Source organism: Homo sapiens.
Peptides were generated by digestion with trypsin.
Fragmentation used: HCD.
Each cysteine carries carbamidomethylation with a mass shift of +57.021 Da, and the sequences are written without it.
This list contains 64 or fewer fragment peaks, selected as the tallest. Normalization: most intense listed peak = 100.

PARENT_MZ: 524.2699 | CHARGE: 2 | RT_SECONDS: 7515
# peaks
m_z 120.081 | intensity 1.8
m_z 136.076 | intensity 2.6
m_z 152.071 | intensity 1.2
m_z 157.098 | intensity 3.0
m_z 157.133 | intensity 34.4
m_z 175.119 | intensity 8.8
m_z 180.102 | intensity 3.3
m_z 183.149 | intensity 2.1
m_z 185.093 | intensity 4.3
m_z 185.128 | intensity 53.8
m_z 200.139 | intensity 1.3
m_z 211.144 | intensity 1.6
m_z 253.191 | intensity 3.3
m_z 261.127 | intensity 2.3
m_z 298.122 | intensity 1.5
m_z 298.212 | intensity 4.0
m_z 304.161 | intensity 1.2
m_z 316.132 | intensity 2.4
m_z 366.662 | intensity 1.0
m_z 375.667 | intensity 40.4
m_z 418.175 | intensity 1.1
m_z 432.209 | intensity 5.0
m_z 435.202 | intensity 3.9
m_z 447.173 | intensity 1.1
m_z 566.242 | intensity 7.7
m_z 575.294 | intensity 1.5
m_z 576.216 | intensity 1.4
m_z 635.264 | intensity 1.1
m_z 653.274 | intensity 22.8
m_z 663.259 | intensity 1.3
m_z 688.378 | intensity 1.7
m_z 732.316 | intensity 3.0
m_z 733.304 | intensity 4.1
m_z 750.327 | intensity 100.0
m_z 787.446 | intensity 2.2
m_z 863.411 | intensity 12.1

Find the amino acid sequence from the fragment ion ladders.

With a charge of 2+, the precursor at m/z 524.2699 amounts to 1046.525 Da as a neutral molecule.

Here is the y series, read from the C-terminus and starting from water plus a proton (19.018):
y1 175.119: +156.101 = R
y2 304.161: +129.042 = E
y3 435.202: +131.041 = M
y4 566.242: +131.040 = M
y5 653.274: +87.032 = S
y6 750.327: +97.053 = P
y7 863.411: +113.084 = L/I
From the last y ion to the whole peptide (MH+): 184.12 = tentatively A + L/I, order unknown

b series, read from the N-terminus, beginning at a proton (1.007):
b2 185.128: +184.121 = tentatively A + L/I, order unknown
b3 298.212: +113.084 = L/I

Putting the steps together: (184.121 Da)LPSMMER. This is not a full sequence. L stands for leucine or isoleucine, which have the same mass.

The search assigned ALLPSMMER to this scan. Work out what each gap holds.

- AL: calculated 184.121, observed 184.121
Calculated mass 1046.525 Da; observed 1046.525 Da.

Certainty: very strong, 99%
Labelled peaks:
mz,ion
175.119,y1
304.161,y2
435.202,y3
566.242,y4
653.274,y5
750.327,y6
375.667,y6 2+
863.411,y7
432.209,y7 2+
185.128,b2
298.212,b3
418.175,y3-NH3
635.264,y5-H2O
732.316,y6-H2O
733.304,y6-NH3
366.662,y6-H2O 2+
157.133,a2
157.098,internal PS-CO
183.149,internal LP-CO
185.093,internal PS
211.144,internal LP
298.122,internal PSM-H2O
316.132,internal PSM
447.173,internal PSMM
576.216,internal PSMME